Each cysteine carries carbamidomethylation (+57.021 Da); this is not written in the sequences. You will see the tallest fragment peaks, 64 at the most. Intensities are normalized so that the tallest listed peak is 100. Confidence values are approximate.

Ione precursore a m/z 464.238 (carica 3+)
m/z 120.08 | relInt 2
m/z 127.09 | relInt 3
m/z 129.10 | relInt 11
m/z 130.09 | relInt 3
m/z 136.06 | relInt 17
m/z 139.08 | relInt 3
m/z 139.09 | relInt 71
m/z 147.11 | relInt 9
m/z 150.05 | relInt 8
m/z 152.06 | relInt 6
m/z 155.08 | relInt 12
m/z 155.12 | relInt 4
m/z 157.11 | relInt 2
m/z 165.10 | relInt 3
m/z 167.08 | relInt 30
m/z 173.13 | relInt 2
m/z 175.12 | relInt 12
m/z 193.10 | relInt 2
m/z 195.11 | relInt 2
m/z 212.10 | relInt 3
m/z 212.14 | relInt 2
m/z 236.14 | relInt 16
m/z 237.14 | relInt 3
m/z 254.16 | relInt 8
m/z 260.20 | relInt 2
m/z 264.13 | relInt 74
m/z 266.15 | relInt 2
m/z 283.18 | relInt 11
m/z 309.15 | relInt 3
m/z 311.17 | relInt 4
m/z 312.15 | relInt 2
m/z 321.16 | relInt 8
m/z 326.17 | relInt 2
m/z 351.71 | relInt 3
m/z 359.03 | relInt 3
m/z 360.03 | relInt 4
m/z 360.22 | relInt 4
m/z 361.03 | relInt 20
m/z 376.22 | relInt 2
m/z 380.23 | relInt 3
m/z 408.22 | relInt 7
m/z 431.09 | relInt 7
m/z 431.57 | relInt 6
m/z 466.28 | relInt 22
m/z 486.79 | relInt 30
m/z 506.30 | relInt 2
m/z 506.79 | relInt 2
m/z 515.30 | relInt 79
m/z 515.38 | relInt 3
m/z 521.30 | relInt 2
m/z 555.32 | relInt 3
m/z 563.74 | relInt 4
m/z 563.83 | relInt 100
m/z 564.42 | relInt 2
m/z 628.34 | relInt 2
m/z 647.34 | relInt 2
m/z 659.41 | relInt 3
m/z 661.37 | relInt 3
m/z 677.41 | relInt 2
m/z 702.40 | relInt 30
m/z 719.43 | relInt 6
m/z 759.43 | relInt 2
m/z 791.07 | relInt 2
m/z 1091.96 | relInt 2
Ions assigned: 127.09 = int(PG-CO), 155.08 = int(PG), 157.11 = y1-H2O, 167.08 = b2-H3PO4, 175.12 = y1, 195.11 = int(PP), 212.10 = int(GPG), 264.13 = b3-H3PO4, 309.15 = int(PGPG), 311.17 = int(GPGV), 321.16 = b4-H3PO4, 351.71 = y6-NH3^2+, 360.22 = y6^2+, 376.22 = y11^3+, 408.22 = int(PGPGV), 431.57 = precursor-H3PO4^3+, 466.28 = y4, 486.79 = y9^2+, 506.79 = y10-NH3^2+, 515.30 = y10^2+, 563.83 = y11^2+, 702.40 = y6-NH3, 719.43 = y6
Assignment: S(ph)PPGPGVPRPPPR [99%]
Chemical formula: C59H96N19O18P | Monoisotopic mass: 1389.6918 Da | Explained intensity: 63% | Bonds covered: 6 of 12 | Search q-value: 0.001 | Protein: Transmembrane protein 163 (Tmem163, Q8C996) | Position in protein: 11-23 | Organism: Mus musculus | Measured neutral mass: 1389.692 Da

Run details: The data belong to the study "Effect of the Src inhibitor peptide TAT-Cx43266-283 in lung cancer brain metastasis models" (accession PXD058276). The biological source of the sample is Mus musculus. Recorded for this sample: extract: phosphopeptides (titanium dioxide enrichment). Peptides were produced with trypsin as the protease. The mass spectrometer used for acquisition was Q Exactive.